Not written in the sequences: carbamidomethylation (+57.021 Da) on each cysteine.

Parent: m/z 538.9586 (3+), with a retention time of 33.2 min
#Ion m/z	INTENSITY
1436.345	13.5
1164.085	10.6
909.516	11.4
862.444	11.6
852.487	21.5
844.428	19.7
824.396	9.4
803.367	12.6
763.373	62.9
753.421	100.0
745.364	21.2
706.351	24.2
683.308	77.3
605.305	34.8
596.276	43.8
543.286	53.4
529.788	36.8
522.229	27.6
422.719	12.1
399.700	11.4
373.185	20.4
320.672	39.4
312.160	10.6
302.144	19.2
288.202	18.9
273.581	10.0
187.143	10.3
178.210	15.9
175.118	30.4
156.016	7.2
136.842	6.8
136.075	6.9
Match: VRSEAPLVGTGMELR, 99%
Modifications: none
Precursor error: -1.2 ppm
Protein match: DNA-directed RNA polymerase subunit beta (rpoB, P60281)
Taxon: Mycolicibacterium smegmatis
Order not fixed by the main ion series: V1-A5, G11-E13
Matched peaks: 753.421: b7; 763.373: y7; 543.286: b5; 320.672: b6++; 605.305: y5; 175.118: y1; 706.351: y6; 852.487: b8; 745.364: y7-H2O; 373.185: y7-H2O++; 844.428: y8-H2O; 288.202: y2; 422.719: y8-H2O++; 862.444: y8; 909.516: b9; 312.160: b6-NH3++

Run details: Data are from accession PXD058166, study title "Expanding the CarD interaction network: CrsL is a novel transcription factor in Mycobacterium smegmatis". Source species: Mycolicibacterium smegmatis. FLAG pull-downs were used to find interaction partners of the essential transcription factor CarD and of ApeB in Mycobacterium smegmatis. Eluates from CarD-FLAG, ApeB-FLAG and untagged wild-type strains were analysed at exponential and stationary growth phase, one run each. Sample conditions: material: cells; genotype: CarD-FLAG; treatment: anhydrotetracycline induction; dose: 1 ng/mL anhydrotetracycline; time: exponential phase (6 h); medium: Middlebrook 7H9 with 0.2% glycerol and 0.05% Tween 80; extract: anti-FLAG immunoprecipitation eluate. The protein sample was treated with trypsin for digestion. Instrument: Orbitrap Fusion Lumos (fragmentation by HCD).